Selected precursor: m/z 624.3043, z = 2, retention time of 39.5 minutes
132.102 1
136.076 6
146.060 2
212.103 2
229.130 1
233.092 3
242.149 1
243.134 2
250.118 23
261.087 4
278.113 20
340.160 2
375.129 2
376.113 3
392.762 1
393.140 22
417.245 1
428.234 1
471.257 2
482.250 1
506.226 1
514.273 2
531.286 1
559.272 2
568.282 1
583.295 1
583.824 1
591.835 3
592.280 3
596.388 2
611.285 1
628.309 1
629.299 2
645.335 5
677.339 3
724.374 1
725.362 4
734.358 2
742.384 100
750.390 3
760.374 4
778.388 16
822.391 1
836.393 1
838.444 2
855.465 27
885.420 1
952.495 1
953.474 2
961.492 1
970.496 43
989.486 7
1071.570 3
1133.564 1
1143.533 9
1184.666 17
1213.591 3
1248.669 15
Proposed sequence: NYDLPNNREL (prob. 99%)
Modifications: none
Chemical formula: C53H82N16O19
Calculated monoisotopic mass: 1246.5942 Da
Precursor error: -0.1 ppm
Explained intensity: 71%
Protein's organism: Homo sapiens
Stretches of unproven order: R8-E9
Marked peaks:
y1 132.102
y3 417.245
y4 531.286
y5 645.335
y6 742.384
y7 855.465
y7^2+ 428.234
y8 970.496
y9 1133.564
b2 278.113
b3 393.140
b4 506.226
y2-H2O 243.134
y5-NH3 628.309
y6-H2O 724.374
y6-NH3 725.362
y7-NH3 838.444
y8-H2O 952.495
y8-NH3 953.474
b2-NH3 261.087
b3-H2O 375.129
b3-NH3 376.113
a2 250.118
PN internal 212.103
PNNR internal 482.250
PNNRE internal 611.285
immonium Y 136.076

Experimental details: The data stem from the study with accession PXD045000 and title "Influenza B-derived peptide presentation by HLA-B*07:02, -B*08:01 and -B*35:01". The sample originates from Homo sapiens. No protease was added before measurement. MS/MS acquired on Q Exactive.